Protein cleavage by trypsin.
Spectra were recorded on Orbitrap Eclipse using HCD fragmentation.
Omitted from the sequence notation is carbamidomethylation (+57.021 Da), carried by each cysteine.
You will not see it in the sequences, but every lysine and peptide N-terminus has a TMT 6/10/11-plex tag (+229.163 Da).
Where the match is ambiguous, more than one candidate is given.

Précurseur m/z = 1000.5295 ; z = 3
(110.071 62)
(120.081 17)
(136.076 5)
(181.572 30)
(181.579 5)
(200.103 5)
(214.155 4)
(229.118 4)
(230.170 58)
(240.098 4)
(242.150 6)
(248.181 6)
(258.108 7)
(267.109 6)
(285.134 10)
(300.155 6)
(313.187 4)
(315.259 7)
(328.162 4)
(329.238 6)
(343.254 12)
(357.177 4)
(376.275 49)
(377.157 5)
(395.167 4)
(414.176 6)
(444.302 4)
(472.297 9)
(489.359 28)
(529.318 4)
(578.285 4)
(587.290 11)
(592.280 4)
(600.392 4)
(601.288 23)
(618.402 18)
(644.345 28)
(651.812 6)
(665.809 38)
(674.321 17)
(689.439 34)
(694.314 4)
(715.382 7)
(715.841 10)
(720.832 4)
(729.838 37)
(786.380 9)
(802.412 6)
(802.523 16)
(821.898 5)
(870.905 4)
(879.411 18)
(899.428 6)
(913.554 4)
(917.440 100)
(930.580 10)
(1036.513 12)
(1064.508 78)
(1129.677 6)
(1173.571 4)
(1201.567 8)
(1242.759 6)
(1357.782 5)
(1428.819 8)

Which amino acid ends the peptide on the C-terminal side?
That is lysine (K).

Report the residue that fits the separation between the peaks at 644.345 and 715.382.
A residue mass of 71.037, that of alanine (A), matches the observed gap of 71.037.

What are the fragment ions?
[(376.275, "y1 +K"), (489.359, "y2 +L"), (618.402, "y3 +E"), (689.439, "y4 +A"), (802.523, "y5 +I"), (930.580, "y6 +Q"), (1129.677, "y8 +QA"), (1242.759, "y9 +L"), (1357.782, "y10 +D"), (1428.819, "y11 +A"), (343.254, "b1 +L"), (472.297, "b2 +E"), (529.318, "b3 +G"), (644.345, "b4 +D"), (715.382, "b5 +A"), (802.412, "b6 +S"), (917.440, "b7 +D"), (1064.508, "b8 +F"), (1201.567, "b9 +H"), (601.288, "b9++"), (665.809, "b10++ +E"), (729.838, "b11++ +Q"), (786.380, "b12++ +I"), (821.898, "b13++ +A"), (879.411, "b14++ +D"), (600.392, "y3-H2O"), (913.554, "y6-NH3"), (899.428, "b7-H2O"), (592.280, "b9-H2O++"), (720.832, "b11-H2O++"), (870.905, "b14-NH3++"), (315.259, "a1"), (444.302, "a2"), (1036.513, "a8"), (1173.571, "a9"), (200.103, "int QA"), (214.155, "int QI-CO"), (229.118, "int DL"), (240.098, "int EQ-H2O"), (242.150, "int QI"), (258.108, "int EQ"), (267.109, "int HE"), (285.134, "int FH"), (300.155, "int IAD"), (313.187, "int QIA"), (328.162, "int QAQ"), (357.177, "int DLQ"), (377.157, "int HEQ-H2O"), (395.167, "int HEQ"), (414.176, "int FHE"), (110.071, "imm H"), (120.081, "imm F"), (230.170, "whole tag")]

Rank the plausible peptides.
LEGDASDFHEQIADLQAQIAELK [near certain, 99%]

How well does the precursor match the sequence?
Theoretical m/z = 1000.5291, thus error = +0.4 ppm.

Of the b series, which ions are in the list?
b1, b2, b3, b4, b5, b6, b7, b8, b9, b10, b11, b12, b13 and b14.

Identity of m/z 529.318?
m/z 529.318 is labelled b3, which refers to the first 3 residues (LEG), charge 1+.